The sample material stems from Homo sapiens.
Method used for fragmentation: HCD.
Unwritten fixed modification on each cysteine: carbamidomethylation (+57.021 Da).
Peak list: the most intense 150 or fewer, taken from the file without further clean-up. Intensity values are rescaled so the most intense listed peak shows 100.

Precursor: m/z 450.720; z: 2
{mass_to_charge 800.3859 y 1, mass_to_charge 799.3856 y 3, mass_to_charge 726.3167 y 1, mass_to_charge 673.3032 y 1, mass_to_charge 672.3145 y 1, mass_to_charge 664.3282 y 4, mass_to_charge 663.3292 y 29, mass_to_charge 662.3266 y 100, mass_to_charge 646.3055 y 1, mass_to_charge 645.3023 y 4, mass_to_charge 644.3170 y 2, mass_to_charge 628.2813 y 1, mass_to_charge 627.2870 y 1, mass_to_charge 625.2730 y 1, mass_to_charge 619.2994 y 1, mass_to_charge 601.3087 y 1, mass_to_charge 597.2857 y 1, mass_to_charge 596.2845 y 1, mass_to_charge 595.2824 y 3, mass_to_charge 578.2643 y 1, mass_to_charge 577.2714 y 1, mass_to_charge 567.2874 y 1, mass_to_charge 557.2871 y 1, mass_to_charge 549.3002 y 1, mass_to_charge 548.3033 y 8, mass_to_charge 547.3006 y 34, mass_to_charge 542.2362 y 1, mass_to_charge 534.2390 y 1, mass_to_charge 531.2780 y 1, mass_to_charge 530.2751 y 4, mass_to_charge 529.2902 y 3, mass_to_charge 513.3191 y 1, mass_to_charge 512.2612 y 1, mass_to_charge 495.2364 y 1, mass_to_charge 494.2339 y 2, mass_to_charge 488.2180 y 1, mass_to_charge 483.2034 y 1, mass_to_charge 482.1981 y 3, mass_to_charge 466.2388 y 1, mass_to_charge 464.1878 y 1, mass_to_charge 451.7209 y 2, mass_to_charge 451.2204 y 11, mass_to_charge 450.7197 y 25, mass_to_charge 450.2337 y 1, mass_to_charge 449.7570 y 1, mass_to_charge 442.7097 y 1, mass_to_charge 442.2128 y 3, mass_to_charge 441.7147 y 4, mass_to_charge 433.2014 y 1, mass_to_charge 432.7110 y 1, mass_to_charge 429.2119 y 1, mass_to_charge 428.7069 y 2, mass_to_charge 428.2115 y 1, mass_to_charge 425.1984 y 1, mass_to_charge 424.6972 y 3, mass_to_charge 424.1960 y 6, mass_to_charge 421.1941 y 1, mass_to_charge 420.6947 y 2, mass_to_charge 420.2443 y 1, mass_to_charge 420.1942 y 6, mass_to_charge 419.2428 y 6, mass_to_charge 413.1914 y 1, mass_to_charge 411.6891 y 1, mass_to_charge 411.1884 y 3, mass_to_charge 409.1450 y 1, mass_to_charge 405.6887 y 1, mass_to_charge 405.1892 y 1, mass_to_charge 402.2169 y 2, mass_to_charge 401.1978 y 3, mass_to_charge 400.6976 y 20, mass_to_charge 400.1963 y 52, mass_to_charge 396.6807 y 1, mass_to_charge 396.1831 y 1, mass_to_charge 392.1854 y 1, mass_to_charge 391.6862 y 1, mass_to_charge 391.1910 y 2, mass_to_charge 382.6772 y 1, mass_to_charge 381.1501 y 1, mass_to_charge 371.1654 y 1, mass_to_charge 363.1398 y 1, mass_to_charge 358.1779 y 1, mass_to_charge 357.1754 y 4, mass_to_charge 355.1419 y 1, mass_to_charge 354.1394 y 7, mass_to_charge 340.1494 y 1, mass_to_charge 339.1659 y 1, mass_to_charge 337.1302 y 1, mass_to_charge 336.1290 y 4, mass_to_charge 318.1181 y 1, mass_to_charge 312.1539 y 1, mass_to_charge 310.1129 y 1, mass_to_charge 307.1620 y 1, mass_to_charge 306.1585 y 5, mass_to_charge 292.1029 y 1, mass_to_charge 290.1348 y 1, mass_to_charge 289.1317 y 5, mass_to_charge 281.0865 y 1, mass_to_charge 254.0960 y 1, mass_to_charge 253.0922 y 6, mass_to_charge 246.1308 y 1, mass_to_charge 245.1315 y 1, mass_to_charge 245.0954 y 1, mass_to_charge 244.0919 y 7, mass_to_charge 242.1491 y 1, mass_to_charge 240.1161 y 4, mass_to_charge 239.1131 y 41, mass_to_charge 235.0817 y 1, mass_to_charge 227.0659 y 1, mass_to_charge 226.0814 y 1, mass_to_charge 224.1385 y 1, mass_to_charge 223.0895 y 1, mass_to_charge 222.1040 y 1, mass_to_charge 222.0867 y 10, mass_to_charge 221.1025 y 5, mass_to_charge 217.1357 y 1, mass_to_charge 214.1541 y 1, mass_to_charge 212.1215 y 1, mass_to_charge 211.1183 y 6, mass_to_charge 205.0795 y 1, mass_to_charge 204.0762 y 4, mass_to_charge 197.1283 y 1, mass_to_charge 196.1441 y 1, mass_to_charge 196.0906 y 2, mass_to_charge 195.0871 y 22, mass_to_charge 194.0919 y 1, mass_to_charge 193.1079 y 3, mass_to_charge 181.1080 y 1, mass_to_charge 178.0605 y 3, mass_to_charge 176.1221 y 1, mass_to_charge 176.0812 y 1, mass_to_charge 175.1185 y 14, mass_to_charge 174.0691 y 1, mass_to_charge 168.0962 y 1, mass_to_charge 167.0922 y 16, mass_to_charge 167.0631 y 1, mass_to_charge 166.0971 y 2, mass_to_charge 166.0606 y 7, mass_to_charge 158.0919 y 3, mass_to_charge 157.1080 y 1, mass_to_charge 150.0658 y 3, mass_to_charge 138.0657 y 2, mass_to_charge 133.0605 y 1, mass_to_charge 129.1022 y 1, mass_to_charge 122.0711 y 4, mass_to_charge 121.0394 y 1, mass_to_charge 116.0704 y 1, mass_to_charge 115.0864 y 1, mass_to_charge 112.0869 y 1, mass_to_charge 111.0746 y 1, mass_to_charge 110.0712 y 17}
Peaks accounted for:
m/z 175.1185: y1 +R
m/z 306.1585: y2 +M
m/z 419.2428: y3 +I
m/z 547.3006: y4 +Q
m/z 662.3266: y5 +D
m/z 799.3856: y6 +H
m/z 400.1963: y6^2+
m/z 239.1131: b2 +TH
m/z 354.1394: b3 +D
m/z 482.1981: b4 +Q
m/z 595.2824: b5 +I
m/z 726.3167: b6 +M
m/z 157.1080: y1-H2O
m/z 158.0919: y1-NH3
m/z 289.1317: y2-NH3
m/z 402.2169: y3-NH3
m/z 529.2902: y4-H2O
m/z 530.2751: y4-NH3
m/z 644.3170: y5-H2O
m/z 645.3023: y5-NH3
m/z 391.1910: y6-H2O^2+
m/z 391.6862: y6-NH3^2+
m/z 221.1025: b2-H2O
m/z 336.1290: b3-H2O
m/z 464.1878: b4-H2O
m/z 577.2714: b5-H2O
m/z 211.1183: a2
m/z 567.2874: a5
m/z 441.7147: precursor-H2O^2+
m/z 450.7197: precursor^2+
m/z 214.1541: int QI-CO
m/z 217.1357: int IM-CO
m/z 242.1491: int QI
m/z 244.0919: int DQ
m/z 245.1315: int IM
m/z 253.0922: int HD
m/z 357.1754: int DQI
m/z 381.1501: int HDQ
m/z 488.2180: int DQIM
m/z 494.2339: int HDQI
m/z 110.0712: imm H
m/z 112.0869: imm R-NH3
m/z 111.0746: imm H isotope
m/z 176.1221: y1 isotope
m/z 212.1215: a2 isotope
m/z 222.1040: b2-H2O isotope
m/z 240.1161: b2 isotope
m/z 245.0954: int DQ isotope
m/z 254.0960: int HD isotope
m/z 290.1348: y2-NH3 isotope
m/z 307.1620: y2 isotope
m/z 337.1302: b3-H2O isotope
m/z 355.1419: b3 isotope
m/z 358.1779: int DQI isotope
m/z 392.1854: y6-NH3^2+ isotope
m/z 400.6976: y6^2+ isotope
m/z 401.1978: y6^2+ 2nd isotope
m/z 420.2443: y3 isotope
m/z 442.2128: precursor-H2O^2+ isotope
m/z 451.2204: precursor^2+ isotope
m/z 451.7209: precursor^2+ 2nd isotope
m/z 483.2034: b4 isotope
m/z 495.2364: int HDQI isotope
m/z 531.2780: y4-NH3 isotope
m/z 548.3033: y4 isotope
m/z 596.2845: b5 isotope
m/z 597.2857: b5 2nd isotope
m/z 646.3055: y5-NH3 isotope
m/z 663.3292: y5 isotope
m/z 664.3282: y5 2nd isotope
m/z 800.3859: y6 isotope
Plausible peptides: {"THDQIMR": "99%"}
Calculated mass: 899.4283 Da; Observed mass: 899.425 Da; Residues the ladder does not order: none